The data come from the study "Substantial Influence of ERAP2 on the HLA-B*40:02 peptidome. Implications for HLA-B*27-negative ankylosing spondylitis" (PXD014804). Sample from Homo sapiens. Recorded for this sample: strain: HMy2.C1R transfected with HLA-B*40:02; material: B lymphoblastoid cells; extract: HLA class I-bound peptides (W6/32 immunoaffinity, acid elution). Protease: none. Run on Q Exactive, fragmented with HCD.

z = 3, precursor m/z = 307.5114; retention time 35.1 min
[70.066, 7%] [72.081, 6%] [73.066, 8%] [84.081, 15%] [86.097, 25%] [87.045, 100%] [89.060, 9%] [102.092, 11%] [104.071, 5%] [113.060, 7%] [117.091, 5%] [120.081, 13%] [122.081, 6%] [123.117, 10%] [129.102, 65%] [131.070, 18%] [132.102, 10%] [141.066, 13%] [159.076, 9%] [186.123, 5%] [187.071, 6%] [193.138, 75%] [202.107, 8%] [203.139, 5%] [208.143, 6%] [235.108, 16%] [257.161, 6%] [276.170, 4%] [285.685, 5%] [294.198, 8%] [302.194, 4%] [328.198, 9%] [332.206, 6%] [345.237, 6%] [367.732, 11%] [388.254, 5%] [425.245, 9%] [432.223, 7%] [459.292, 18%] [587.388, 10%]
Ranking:
- ADFKAGKAL | confident, 99%
PTMs: none
Monoisotopic mass: 919.5127 Da
Share of listed intensity explained: 28%
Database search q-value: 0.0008
From protein: Zinc finger CCCH domain-containing protein 15 (ZC3H15, Q8WU90)
Location: 279-287
Species: Homo sapiens
Observed mass: 919.512 Da
Order taken from the database: G6-K7
Fragment annotation: 132.102 -> y1+ +L, 203.139 -> y2+ +A, 388.254 -> y4+ +GK, 459.292 -> y5+ +A, 587.388 -> y6+ +K, 294.198 -> y6++, 367.732 -> y7++ +F, 425.245 -> y8++ +D, 187.071 -> b2+ +AD, 285.685 -> y6-NH3++, 159.076 -> a2+, 257.161 -> internal-KAG, 328.198 -> internal-AGKA, 84.081 -> immonium K-NH3, 86.097 -> immonium L/I, 120.081 -> immonium F